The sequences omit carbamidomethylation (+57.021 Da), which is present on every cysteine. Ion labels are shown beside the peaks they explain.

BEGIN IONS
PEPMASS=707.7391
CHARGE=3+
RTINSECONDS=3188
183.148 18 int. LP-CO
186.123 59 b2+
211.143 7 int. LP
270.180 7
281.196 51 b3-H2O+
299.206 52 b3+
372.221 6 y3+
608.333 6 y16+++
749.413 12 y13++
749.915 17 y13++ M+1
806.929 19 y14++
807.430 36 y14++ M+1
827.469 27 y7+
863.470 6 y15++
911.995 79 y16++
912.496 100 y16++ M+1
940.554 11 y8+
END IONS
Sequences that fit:
1) GKLPIN[Deamidated]SEVEILGIREPQK, leaning

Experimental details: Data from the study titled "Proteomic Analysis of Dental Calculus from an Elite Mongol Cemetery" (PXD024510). Shotgun palaeoproteomics of ancient human dental calculus from Mongol-era elite individuals in permafrost burials was used to detect dietary proteins, especially milk proteins from yak, horse, cattle and sheep/goat. Calculus from 11 adult individuals was analysed, one run per individual, with no experimental groups. The sample: organism: Homo sapiens; material: dental calculus (archaeological); extract: SP3 protein extraction, trypsin digest. Proteins were proteolysed with trypsin.